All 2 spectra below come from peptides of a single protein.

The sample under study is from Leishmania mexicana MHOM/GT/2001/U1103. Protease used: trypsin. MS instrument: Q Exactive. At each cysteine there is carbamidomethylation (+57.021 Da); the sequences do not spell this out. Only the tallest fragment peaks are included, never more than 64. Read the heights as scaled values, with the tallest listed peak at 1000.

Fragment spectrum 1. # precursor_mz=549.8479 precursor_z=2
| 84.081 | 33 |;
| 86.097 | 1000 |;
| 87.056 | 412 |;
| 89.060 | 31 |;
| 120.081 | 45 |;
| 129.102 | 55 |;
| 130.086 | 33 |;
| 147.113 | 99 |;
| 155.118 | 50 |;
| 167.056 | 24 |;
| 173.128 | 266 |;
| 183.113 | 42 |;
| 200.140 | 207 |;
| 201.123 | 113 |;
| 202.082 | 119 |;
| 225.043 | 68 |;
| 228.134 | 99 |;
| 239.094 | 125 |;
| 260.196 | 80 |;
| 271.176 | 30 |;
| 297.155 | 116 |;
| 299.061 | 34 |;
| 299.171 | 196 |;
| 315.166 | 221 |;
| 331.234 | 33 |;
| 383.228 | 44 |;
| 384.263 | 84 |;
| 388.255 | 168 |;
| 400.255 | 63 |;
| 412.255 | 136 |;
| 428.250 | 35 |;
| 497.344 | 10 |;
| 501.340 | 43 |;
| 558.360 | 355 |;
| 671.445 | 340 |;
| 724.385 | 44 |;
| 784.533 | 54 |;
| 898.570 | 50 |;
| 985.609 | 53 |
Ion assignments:
ion	m/z
immonium K-NH3	84.08
immonium L/I	86.10
immonium N	87.06
y1-H2O	129.10
y1-NH3	130.09
y1	147.11
a2	173.13
b2-H2O	183.11
int(NI-CO)	200.14
b2	201.12
int(SN)	202.08
int(NI)	228.13
y2	260.20
b3-H2O	297.16
int(GIGA)	299.17
b3	315.17
y3	331.23
y4	388.26
a4	400.26
b4	428.25
y5	501.34
y6	558.36
y7	671.45
y8	784.53
y9	898.57
y10	985.61
Proposed sequence: LSNIIGIGAIK (very high)

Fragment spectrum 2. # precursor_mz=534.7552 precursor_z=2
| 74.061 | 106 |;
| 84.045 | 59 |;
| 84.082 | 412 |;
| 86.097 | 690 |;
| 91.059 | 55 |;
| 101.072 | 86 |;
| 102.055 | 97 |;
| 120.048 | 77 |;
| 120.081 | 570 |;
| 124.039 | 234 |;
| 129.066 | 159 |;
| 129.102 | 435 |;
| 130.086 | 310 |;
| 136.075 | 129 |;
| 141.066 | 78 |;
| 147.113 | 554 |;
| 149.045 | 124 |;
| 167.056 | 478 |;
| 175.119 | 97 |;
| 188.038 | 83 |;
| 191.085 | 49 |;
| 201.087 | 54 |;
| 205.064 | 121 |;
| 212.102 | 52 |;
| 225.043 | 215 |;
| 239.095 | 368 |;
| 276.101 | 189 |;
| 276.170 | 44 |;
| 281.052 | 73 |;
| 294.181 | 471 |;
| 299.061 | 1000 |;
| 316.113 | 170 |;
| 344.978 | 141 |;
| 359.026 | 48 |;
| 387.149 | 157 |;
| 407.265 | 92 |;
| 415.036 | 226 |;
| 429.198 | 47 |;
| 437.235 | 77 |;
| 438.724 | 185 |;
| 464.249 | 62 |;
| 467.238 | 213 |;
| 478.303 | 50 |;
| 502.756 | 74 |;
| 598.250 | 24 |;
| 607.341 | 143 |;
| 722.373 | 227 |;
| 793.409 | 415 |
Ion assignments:
ion	m/z
immonium E-H2O	84.05
immonium K-NH3	84.08
immonium L/I	86.10
a2	101.07
immonium E	102.06
immonium F	120.08
b2	129.07
y1-H2O	129.10
y1-NH3	130.09
y1	147.11
int(EA)	201.09
int(GM(ox))	205.06
b3-CH4SO	212.10
b3	276.10
y2-H2O	276.17
y2	294.18
int(ADE)	316.11
int(ADEA)	387.15
y3	407.27
int(DEAL)	429.20
y4	478.30
prec-CH4SO++	502.76
b7-CH4SO	598.25
y5	607.34
y6	722.37
y7	793.41
Proposed sequence: AGM(ox)ADEALFK (very high)

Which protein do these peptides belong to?
arginine--tRNA ligase (LMXM_27_1310, E9AZ37).

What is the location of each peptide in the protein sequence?
LSNIIGIGAIK (537-547), AGMADEALFK (591-600).

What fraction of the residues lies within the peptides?
Coverage = 21/692 residues = 3%.